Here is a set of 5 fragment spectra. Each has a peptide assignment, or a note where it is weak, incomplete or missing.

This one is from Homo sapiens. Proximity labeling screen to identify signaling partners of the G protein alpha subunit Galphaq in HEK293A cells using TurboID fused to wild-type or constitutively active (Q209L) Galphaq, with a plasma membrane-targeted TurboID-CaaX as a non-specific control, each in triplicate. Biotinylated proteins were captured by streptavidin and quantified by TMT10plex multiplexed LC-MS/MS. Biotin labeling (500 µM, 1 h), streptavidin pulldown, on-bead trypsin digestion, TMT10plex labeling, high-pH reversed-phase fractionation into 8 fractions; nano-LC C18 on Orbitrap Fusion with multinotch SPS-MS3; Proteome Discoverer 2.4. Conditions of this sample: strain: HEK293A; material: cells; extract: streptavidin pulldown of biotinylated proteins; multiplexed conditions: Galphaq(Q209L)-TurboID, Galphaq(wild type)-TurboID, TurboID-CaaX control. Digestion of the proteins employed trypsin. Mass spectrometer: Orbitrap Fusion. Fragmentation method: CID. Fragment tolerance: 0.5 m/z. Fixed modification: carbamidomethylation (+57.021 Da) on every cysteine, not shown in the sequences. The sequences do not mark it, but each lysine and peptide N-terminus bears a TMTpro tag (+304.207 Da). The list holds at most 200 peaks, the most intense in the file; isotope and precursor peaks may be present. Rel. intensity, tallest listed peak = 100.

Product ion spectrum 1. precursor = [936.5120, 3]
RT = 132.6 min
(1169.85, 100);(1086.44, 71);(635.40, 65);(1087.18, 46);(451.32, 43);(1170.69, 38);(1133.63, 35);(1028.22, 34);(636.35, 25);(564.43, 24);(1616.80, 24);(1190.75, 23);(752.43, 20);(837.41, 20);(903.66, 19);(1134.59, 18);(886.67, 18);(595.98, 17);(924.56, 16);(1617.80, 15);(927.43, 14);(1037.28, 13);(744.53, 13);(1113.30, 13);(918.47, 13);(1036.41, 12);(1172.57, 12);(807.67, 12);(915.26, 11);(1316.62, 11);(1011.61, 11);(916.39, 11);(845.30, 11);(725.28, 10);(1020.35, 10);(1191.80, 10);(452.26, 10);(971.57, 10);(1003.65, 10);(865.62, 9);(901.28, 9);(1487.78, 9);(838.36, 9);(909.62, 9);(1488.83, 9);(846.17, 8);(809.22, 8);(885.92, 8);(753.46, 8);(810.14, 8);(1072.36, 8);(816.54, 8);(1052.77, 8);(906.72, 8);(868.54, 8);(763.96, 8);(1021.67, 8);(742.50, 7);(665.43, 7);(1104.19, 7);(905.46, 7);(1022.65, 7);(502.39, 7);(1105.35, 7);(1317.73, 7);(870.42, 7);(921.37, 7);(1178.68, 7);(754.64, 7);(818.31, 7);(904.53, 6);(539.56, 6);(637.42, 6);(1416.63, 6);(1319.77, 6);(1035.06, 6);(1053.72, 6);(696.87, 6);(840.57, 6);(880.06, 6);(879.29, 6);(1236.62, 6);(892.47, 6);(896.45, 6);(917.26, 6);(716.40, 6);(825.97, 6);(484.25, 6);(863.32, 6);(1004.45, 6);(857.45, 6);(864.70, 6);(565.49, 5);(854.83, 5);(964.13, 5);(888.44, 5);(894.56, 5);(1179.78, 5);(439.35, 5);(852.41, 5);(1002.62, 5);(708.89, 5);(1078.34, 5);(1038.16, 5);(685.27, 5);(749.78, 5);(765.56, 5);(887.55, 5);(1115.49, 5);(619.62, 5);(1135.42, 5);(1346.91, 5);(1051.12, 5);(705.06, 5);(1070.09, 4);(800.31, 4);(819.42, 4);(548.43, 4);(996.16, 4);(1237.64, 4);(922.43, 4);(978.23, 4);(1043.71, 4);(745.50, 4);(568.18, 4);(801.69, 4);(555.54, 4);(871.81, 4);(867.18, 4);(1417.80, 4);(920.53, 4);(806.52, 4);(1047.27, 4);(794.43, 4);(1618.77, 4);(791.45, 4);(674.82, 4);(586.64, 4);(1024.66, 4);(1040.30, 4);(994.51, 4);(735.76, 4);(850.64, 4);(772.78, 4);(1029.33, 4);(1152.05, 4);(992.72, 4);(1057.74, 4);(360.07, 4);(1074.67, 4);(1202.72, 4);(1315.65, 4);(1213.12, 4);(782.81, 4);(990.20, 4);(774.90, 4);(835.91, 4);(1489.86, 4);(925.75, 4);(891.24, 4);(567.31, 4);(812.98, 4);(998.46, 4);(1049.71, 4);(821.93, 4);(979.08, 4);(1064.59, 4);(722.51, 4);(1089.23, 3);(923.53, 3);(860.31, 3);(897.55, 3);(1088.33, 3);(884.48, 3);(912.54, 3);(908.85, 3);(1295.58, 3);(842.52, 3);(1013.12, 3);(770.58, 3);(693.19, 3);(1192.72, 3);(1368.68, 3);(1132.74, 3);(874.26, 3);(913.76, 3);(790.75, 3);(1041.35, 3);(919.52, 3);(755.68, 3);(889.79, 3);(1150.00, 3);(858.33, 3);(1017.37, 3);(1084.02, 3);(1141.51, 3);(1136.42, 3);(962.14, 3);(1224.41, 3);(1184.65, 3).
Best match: QTEEGGNLPDAAEPDIISTIK with an M+1 precursor (secure, 98%)
Fragment assignments: y1 = 451.32 | y2 = 564.43 | y3 = 665.43 | y4 = 752.43 | y5 = 865.62 | y8 = 1190.75 | y8²⁺ = 595.98 | y9 = 1319.77 | y13²⁺ = 837.41 | b8 = 1133.63 | b11 = 1416.63 | b12 = 1487.78 | b12²⁺ = 744.53 | b13 = 1616.80 | b13²⁺ = 809.22 | b15²⁺ = 915.26 | b16²⁺ = 971.57 | b17²⁺ = 1028.22 | b19-H2O²⁺ = 1113.30 | b20-H2O²⁺ = 1169.85 | a3 = 635.40 | y1 13C = 452.26 | y2 13C = 565.49 | y4 13C = 753.46 | b8 13C = 1134.59 | y8 13C = 1191.80 | b11 13C = 1417.80 | b12 13C = 1488.83 | b13 13C = 1617.80

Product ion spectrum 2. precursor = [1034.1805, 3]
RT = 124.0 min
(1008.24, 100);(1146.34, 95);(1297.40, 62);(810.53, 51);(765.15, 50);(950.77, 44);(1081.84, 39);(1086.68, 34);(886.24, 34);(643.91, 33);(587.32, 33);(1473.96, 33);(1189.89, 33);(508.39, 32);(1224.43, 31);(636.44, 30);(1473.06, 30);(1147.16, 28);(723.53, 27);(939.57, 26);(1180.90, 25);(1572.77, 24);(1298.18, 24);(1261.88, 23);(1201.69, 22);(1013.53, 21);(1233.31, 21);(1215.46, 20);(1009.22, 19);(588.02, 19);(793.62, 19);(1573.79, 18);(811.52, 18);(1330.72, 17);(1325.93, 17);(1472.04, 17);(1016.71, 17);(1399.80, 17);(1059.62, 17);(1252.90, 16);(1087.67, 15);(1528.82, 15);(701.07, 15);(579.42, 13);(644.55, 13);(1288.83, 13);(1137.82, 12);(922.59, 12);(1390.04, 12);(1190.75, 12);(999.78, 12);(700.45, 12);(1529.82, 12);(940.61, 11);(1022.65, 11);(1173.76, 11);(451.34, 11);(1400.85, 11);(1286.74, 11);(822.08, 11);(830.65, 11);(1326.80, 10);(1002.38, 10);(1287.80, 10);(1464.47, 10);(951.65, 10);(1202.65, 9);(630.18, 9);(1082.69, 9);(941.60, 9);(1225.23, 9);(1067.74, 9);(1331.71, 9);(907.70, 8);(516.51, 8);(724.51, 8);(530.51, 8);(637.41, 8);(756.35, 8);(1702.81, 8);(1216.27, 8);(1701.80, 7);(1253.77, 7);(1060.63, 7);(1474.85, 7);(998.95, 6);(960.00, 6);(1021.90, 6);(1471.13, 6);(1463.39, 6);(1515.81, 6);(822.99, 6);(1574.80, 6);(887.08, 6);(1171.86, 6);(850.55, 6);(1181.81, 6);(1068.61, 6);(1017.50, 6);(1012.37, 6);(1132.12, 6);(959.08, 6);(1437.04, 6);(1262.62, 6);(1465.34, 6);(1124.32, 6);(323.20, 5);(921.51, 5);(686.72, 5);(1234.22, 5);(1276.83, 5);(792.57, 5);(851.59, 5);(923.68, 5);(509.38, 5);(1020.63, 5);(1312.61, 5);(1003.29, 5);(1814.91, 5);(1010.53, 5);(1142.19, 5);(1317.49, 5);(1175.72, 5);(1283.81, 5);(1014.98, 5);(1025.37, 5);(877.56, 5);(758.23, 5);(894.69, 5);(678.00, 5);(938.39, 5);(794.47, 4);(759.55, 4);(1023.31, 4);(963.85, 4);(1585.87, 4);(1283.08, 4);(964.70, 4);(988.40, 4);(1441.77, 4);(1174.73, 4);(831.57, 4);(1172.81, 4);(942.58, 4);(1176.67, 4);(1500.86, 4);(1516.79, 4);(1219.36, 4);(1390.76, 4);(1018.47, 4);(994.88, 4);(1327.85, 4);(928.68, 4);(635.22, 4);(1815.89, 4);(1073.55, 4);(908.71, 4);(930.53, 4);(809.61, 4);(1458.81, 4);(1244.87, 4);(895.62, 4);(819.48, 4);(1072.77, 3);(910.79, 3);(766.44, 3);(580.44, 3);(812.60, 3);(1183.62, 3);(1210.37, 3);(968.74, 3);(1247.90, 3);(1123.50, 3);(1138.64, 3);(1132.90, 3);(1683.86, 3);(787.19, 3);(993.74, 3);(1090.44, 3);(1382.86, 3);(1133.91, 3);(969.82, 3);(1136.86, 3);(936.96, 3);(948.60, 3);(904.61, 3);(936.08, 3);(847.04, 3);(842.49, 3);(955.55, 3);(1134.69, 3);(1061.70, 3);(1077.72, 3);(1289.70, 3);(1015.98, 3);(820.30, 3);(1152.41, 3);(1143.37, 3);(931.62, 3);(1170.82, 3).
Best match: EIET(-h2o)YHNLLEGGQEDFESSGAGK (uncertain, 55%); E(-h2o)IETYHNLLEGGQEDFESSGAGK (outside chance, 15%); EIE(-h2o)TYHNLLEGGQEDFESSGAGK (outside chance, 15%)
Fragment assignments (top candidate): y1 = 451.34 | y2 = 508.39 | y3 = 579.42 | y4 = 636.44 | y5 = 723.53 | y6 = 810.53 | y7 = 939.57 | y8 = 1086.68 | y9 = 1201.69 | y10 = 1330.72 | y11 = 1458.81 | y12 = 1515.81 | y13 = 1572.77 | y14 = 1701.80 | y15 = 1814.91 | b4 = 759.55 | b5 = 922.59 | b6 = 1059.62 | b6²⁺ = 530.51 | b7 = 1173.76 | b7²⁺ = 587.32 | b8 = 1286.74 | b8²⁺ = 643.91 | b9 = 1399.80 | b9²⁺ = 700.45 | b10 = 1528.82 | b10²⁺ = 765.15 | b11 = 1585.87 | b11²⁺ = 793.62 | b12²⁺ = 822.08 | b13²⁺ = 886.24 | b14²⁺ = 950.77 | b15²⁺ = 1008.24 | b16²⁺ = 1081.84 | b17²⁺ = 1146.34 | b18²⁺ = 1189.89 | b19²⁺ = 1233.31 | b20²⁺ = 1261.88 | b21²⁺ = 1297.40 | y7-H2O = 921.51 | y9-H2O = 1183.62 | b22²⁺ or y22-NH3²⁺ = 1325.93 | y2 13C = 509.38 | y3 13C = 580.44 | y4 13C = 637.41 | y5 13C = 724.51 | y6 13C = 811.52 | b5 13C = 923.68 | y7 13C = 940.61 | b6 13C = 1060.63 | y8 13C = 1087.67 | b7 13C = 1174.73 | y9 13C = 1202.65 | b8 13C = 1287.80 | y10 13C = 1331.71 | b9 13C = 1400.85 | y12 13C = 1516.79 | b10 13C = 1529.82 | y13 13C = 1573.79 | y14 13C = 1702.81 | y15 13C = 1815.89

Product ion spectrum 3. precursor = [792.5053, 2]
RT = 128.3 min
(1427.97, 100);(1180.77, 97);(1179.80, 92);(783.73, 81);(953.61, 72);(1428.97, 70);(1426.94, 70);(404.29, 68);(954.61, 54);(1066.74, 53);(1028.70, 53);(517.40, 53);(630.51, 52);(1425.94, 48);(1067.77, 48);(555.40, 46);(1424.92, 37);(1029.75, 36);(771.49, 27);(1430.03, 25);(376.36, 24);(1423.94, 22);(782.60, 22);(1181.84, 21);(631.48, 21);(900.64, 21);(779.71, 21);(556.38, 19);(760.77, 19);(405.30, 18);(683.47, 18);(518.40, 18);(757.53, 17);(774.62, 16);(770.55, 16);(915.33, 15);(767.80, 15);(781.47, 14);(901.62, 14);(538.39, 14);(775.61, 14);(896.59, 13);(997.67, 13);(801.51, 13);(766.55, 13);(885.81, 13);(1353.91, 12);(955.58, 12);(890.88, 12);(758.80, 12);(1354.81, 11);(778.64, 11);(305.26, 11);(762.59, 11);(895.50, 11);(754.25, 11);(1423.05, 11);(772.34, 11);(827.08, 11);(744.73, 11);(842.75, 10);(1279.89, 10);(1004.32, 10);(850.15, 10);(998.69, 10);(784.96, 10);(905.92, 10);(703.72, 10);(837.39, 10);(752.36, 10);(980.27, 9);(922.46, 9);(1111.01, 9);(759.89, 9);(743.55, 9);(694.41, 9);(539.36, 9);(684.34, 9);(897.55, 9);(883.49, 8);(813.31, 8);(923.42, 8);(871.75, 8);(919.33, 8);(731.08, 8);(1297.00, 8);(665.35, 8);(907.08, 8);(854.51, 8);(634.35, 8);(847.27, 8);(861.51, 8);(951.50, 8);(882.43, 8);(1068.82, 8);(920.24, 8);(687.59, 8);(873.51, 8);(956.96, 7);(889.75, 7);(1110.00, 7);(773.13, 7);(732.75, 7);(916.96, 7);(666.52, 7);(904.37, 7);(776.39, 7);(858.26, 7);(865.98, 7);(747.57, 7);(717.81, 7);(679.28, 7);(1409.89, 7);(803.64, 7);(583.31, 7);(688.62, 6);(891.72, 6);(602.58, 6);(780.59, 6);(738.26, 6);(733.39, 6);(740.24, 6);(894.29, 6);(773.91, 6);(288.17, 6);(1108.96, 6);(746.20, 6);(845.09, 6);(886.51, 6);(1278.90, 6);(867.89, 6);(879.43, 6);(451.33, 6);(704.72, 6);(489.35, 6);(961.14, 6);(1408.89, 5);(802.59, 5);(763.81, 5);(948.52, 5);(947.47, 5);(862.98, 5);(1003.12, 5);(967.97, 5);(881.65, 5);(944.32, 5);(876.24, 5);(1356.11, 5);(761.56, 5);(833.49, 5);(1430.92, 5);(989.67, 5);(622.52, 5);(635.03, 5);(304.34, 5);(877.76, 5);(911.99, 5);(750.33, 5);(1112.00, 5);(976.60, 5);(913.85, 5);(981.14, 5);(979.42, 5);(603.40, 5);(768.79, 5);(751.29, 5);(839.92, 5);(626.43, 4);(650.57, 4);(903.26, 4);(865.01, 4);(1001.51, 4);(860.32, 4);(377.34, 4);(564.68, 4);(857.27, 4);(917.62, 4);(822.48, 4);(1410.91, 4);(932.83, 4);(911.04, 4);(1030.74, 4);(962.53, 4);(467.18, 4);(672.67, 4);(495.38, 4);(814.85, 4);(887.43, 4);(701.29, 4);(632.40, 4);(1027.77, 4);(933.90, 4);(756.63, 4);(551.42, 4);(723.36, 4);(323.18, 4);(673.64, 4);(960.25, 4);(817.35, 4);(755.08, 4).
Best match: VLIGNVQPGILR with an M+1 precursor (secure, 99%)
Fragment assignments: y2 = 288.17 | y5 = 555.40 | y6 = 683.47 | y7 = 782.60 | y8 = 896.59 | y9 = 953.61 | y10 = 1066.74 | y11 = 1179.80 | b1 = 404.29 | b2 = 517.40 | b3 = 630.51 | b4 = 687.59 | b5 = 801.51 | b6 = 900.64 | b7 = 1028.70 | b11 = 1408.89 | y5-NH3 = 538.39 | b10-NH3 = 1278.90 | a1 = 376.36 | a2 = 489.35 | a3 = 602.58 | b1 13C = 405.30 | b2 13C = 518.40 | y5 13C = 556.38 | b3 13C = 631.48 | y6 13C = 684.34 | b5 13C = 802.59 | y8 13C = 897.55 | b6 13C = 901.62 | y9 13C = 954.61 | b7 13C = 1029.75

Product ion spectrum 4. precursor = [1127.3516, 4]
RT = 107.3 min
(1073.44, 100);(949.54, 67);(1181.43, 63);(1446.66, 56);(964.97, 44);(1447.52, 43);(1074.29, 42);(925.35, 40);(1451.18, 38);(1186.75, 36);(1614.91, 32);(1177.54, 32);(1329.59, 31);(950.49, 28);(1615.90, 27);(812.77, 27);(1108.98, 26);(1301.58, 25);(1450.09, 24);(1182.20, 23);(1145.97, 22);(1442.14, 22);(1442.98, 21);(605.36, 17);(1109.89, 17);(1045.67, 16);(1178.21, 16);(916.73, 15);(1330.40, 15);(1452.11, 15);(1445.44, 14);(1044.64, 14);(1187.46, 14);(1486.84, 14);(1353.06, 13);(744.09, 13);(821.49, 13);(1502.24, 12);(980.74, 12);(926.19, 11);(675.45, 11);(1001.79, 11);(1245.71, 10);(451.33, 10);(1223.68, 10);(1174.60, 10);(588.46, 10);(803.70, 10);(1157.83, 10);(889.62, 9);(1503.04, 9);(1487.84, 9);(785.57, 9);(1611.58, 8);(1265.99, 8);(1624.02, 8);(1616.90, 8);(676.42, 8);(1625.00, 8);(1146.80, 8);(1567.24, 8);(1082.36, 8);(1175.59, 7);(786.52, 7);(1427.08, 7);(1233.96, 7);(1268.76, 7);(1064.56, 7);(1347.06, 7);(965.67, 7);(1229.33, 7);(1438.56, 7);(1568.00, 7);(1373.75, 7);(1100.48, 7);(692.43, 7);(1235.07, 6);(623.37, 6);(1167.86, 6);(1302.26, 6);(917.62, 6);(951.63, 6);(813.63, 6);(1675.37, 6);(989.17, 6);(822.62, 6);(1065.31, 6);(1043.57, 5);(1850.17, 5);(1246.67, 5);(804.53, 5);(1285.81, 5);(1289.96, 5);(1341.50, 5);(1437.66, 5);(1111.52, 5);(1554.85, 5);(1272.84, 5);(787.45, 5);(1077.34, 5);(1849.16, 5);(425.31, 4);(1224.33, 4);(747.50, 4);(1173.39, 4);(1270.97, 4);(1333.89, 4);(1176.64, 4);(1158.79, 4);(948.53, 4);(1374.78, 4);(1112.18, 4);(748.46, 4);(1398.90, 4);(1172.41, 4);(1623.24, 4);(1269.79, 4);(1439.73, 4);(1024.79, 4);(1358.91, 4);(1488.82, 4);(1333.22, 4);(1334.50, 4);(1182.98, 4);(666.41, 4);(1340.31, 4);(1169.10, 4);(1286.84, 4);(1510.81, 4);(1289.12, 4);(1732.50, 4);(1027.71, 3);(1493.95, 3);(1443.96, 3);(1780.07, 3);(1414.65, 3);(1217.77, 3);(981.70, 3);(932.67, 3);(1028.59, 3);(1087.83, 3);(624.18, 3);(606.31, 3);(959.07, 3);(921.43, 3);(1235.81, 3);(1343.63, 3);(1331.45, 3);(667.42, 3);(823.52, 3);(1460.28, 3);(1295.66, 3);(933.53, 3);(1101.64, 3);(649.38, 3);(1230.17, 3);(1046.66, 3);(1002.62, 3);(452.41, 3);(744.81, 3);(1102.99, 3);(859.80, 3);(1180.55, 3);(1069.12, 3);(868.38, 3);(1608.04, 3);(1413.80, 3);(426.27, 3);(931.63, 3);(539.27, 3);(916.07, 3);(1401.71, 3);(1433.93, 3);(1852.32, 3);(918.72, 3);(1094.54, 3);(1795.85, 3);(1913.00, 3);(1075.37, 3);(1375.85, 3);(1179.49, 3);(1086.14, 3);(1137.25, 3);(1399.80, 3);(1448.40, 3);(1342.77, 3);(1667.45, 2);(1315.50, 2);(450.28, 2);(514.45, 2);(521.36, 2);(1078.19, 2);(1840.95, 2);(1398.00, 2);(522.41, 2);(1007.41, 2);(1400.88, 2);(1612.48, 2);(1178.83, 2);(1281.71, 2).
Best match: GQDSEQPQAQLQPEAQ(deam)LHAPAQPQPQLQLQLQSHK (outside chance, 25%); GQDSEQPQAQLQPEAQLHAPAQPQ(deam)PQLQLQLQSHK (outside chance, 25%); GQDSEQPQAQLQPEAQLHAPAQ(deam)PQPQLQLQLQSHK (outside chance, 20%); GQDSEQPQAQLQ(deam)PEAQLHAPAQPQPQLQLQLQSHK (outside chance, 10%)
Fragment assignments (top candidate): y1 = 451.33 | y2 = 588.46 | y3 = 675.45 | y4 = 803.70 | y5 = 916.73 | y6 = 1044.64 | y7 = 1157.83 | y8 = 1285.81 | y9 = 1398.90 | y11 = 1624.02 | y11²⁺ = 812.77 | y13 = 1849.16 | y13²⁺ = 925.35 | y16²⁺ = 1073.44 | y17²⁺ = 1108.98 | y18²⁺ = 1177.54 | y21³⁺ = 889.62 | y23²⁺ = 1446.66 | y23³⁺ = 964.97 | y25³⁺ = 1045.67 | y29³⁺ = 1186.75 | y32³⁺ = 1301.58 | b3 = 605.36 | b4 = 692.43 | b5 = 821.49 | b6 = 949.54 | b8 = 1174.60 | b9 = 1245.71 | b10 = 1373.75 | b11 = 1486.84 | b11²⁺ = 744.09 | b12 = 1614.91 | b14 = 1840.95 | b18²⁺ = 1145.97 | b19²⁺ = 1181.43 | b21²⁺ = 1265.99 | b22²⁺ = 1329.59 | b24²⁺ = 1442.14 | b27²⁺ = 1611.58 | b34³⁺ = 1353.06 | y4-H2O or y18³⁺ = 785.57 | y1 13C = 452.41 | b3 13C = 606.31 | b5 13C = 822.62 | y5 13C = 917.62 | b6 13C = 950.49 | y7 13C = 1158.79 | b8 13C = 1175.59 | b9 13C = 1246.67 | y8 13C = 1286.84 | b10 13C = 1374.78 | y9 13C = 1399.80 | b11 13C = 1487.84 | b12 13C = 1615.90 | y11 13C = 1625.00 | y13 13C = 1850.17

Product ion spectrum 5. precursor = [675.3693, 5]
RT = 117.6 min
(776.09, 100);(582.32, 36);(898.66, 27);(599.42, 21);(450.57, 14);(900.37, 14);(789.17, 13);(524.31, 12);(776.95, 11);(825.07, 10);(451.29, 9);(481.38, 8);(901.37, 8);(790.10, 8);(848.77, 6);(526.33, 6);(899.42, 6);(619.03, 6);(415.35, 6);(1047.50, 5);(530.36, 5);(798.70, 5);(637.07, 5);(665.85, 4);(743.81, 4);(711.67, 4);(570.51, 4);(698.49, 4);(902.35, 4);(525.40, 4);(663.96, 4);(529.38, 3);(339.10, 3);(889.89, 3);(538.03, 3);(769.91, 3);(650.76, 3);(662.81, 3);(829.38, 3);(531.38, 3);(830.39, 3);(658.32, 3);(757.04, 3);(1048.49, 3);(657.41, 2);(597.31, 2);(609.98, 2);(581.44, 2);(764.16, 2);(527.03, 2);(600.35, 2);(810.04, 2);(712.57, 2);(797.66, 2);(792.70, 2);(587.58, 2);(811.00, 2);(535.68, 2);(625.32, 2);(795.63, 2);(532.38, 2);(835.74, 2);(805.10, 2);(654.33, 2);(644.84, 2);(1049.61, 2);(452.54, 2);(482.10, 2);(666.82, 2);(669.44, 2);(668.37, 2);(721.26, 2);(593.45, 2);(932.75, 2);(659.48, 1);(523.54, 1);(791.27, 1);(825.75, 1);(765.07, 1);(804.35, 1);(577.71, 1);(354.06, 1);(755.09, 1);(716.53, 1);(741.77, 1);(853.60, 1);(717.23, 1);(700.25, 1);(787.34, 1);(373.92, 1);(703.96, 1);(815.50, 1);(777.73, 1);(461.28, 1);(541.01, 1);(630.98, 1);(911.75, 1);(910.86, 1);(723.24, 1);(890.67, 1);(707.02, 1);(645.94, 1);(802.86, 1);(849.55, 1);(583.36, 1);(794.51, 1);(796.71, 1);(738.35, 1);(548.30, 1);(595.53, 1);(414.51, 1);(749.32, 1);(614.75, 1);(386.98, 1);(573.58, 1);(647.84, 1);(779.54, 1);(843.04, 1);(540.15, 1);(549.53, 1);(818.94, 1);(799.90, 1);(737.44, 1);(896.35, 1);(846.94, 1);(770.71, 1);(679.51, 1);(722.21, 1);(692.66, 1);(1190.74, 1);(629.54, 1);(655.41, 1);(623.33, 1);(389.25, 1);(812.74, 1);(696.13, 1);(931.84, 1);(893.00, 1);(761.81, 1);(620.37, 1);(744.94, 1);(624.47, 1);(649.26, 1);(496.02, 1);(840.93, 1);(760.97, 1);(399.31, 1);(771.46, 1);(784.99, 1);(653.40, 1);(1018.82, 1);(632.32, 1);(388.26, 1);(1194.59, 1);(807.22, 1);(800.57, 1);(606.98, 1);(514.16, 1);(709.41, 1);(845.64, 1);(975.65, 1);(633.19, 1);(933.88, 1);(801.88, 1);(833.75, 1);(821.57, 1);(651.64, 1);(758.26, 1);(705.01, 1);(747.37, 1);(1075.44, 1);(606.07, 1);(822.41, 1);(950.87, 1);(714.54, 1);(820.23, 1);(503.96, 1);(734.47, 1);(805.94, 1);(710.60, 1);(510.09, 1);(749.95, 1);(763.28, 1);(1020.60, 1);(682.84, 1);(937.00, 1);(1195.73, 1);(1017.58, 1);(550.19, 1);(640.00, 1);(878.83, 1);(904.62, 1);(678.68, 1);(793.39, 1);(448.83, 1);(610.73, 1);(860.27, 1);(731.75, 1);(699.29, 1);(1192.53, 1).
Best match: TEYMAFPKPFESSSSIGAEKPR with an M+1 precursor (secure, 99%)
Fragment assignments: y14²⁺ = 898.66 | y14³⁺ = 599.42 | y17³⁺ = 825.07 | b3 = 698.49 | b4 = 829.38 | b5 = 900.37 | b6 = 1047.50 | b6²⁺ = 524.31 | b8²⁺ = 789.17 | y16³⁺ or y12²⁺ = 776.09 | b5 13C = 901.37 | b6 13C = 1048.49